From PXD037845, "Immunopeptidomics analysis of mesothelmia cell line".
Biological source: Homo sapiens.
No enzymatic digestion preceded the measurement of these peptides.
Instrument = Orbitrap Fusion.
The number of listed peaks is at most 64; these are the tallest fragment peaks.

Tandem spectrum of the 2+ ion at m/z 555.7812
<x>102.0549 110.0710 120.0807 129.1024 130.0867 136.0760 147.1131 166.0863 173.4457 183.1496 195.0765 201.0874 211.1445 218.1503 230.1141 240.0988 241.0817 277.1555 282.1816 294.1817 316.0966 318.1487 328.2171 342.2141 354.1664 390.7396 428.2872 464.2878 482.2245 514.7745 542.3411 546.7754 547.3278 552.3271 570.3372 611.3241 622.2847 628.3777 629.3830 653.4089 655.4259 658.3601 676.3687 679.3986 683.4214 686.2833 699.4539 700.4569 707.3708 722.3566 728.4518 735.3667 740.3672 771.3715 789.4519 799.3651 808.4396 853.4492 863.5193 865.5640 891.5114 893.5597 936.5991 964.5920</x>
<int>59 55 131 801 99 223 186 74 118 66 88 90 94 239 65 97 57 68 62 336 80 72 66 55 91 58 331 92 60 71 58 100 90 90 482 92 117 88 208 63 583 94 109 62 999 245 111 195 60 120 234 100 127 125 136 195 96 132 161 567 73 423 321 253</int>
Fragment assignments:
102.0549 immonium E
120.0807 immonium F
166.0863 y1
230.1141 a2
240.0988 b2-H2O
241.0817 b2-NH3
277.1555 y2-NH3
294.1817 y2
354.1664 b3-NH3
464.2878 y4
482.2245 b4-H2O
546.7754 precursor-H2O²⁺
547.3278 y5-CH4SO
611.3241 y5
676.3687 y6-CH4SO
686.2833 b6-H2O
722.3566 y6-H2O
740.3672 y6
789.4519 y7-CH4SO
799.3651 b7-H2O
853.4492 y7
Possible identities:
* QEIEM[+15.9949]GLKF (prob. 99%)
Mods: oxidation on M5; Chemical formula: C49H79N11O16S; Monoisotopic mass: 1109.5427 Da; Intensity explained: 23%; Cleavages seen: 6 of 8; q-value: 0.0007; Source protein: Kinetochore-associated protein 1 (KNTC1, P50748); Protein positions: 1390-1398; Organism: Homo sapiens; Measured neutral mass: 1109.548 Da
Probably mixed in: RVINSIPLAK/2 at m/z 555.86, with y1 147.1131, y2 218.1503, y4 428.2872, b5 570.3372, b6 683.4214, b8 893.5597, b9 964.5920